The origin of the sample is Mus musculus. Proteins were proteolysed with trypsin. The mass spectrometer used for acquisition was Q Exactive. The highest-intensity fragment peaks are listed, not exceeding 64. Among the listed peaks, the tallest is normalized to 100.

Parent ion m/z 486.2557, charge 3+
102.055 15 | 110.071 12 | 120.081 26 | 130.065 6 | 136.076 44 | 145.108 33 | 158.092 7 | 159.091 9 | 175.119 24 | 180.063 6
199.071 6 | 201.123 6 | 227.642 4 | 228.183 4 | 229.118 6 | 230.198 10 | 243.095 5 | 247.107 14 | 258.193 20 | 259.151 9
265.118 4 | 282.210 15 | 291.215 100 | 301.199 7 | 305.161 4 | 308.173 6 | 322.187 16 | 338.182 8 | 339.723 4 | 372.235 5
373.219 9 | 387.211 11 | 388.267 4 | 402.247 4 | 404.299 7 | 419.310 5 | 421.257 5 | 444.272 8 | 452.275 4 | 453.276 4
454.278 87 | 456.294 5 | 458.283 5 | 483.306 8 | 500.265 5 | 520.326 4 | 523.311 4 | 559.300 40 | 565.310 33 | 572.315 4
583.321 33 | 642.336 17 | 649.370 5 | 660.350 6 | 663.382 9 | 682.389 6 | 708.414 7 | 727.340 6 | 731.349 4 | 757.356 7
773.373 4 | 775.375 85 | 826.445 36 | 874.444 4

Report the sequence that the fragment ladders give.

The precursor ion (m/z 486.2557, charge 3+) has a neutral mass of 1455.745 Da.

Here is the y series, read from the C-terminus and starting from water plus a proton (19.018):
y1 291.215: +272.197 = K(+144.10)
y2 454.278: +163.063 = Y
y3 583.321: +129.043 = E
y4 682.389: +99.068 = V
MH+ - last y ion: 774.36 = a gap (residues unknown)

The b ions, taken from the N-terminus, build up from a proton (1.007):
b1 258.193: +257.186 = L/I with the terminal +144.10
b2 444.272: +186.079 = W
b3 559.300: +115.028 = D
b4 660.350: +101.050 = T
b5 775.375: +115.025 = D
b6 874.444: +99.069 = V
What is left from the last b ion to MH+ less water: 564.30 = a gap (residues unknown)

Match = (itraq4)-LWDTDVEYK(itraq4), mass (calc.) = 1455.749 Da. Note that the steps do not separate L from I.

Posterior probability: 0.99
Matched peaks: 102.055 imm E | 136.076 imm Y | 145.108 intact tag | 159.091 imm W | 201.123 int VE-CO | 227.642 y2 2+ | 229.118 int VE | 230.198 a1 | 258.193 b1 | 291.215 y1 | 444.272 b2 | 454.278 y2 | 559.300 b3 | 565.310 y3-H2O | 583.321 y3 | 642.336 b4-H2O | 660.350 b4 | 682.389 y4 | 775.375 b5 | 874.444 b6